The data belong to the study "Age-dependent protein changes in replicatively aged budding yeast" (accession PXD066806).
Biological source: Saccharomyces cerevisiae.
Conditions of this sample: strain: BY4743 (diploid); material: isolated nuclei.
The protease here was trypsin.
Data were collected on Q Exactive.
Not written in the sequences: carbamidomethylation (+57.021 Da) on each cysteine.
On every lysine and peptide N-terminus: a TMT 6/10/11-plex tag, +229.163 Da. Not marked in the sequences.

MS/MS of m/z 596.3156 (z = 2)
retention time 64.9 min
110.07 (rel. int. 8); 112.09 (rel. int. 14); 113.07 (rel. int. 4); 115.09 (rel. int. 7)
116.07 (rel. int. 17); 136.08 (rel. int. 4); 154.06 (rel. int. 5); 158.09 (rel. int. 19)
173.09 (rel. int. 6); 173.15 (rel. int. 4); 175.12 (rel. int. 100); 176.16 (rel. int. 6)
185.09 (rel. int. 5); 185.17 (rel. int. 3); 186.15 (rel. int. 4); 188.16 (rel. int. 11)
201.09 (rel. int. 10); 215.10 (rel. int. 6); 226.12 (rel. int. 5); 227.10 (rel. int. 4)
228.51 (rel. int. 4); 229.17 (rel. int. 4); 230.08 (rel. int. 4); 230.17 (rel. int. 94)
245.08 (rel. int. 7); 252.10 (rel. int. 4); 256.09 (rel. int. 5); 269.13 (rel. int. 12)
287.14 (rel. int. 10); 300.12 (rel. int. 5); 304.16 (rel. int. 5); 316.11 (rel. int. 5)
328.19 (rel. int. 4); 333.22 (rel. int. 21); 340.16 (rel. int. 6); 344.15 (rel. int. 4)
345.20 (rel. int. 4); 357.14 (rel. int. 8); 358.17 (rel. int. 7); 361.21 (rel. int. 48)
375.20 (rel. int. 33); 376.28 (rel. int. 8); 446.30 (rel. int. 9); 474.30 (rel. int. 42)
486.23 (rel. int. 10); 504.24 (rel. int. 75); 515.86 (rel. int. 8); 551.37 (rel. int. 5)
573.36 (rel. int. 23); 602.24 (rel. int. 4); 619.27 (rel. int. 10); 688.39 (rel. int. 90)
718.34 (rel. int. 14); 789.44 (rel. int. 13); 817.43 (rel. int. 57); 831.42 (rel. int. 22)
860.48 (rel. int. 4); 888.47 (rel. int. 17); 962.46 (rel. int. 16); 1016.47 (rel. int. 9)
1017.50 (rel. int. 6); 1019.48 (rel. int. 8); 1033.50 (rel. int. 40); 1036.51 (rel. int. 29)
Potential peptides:
1. MIVDEAER 99%
PTMs: only the fixed ones; Monoisotopic mass: 1190.6168 Da; Mass error: -0.1 ppm; Intensity explained: 74%; Bond coverage: 7 of 7; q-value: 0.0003; Organism: Saccharomyces cerevisiae; Precursor neutral mass: 1190.617 Da
Assigned peaks: 175.12 (y1); 230.17 (tag ion); 688.39 (b4); 504.24 (y4); 817.43 (b5); 361.21 (b1); 474.30 (b2); 375.20 (y3); 573.36 (b3); 831.42 (y7); 333.22 (a1); 158.09 (y1-17); 888.47 (b6); 718.34 (y6); 112.09 (imm R-17); 789.44 (a5); 201.09 (internal EA); 287.14 (y2-17); 486.23 (y4-18); 619.27 (y5); 446.30 (a2); 245.08 (internal DE); 358.17 (y3-17); 173.09 (internal EA-28); 215.10 (internal VD); 316.11 (internal DEA); 304.16 (y2); 328.19 (internal IVD); 860.48 (a6); 602.24 (y5-17); 344.15 (internal VDE)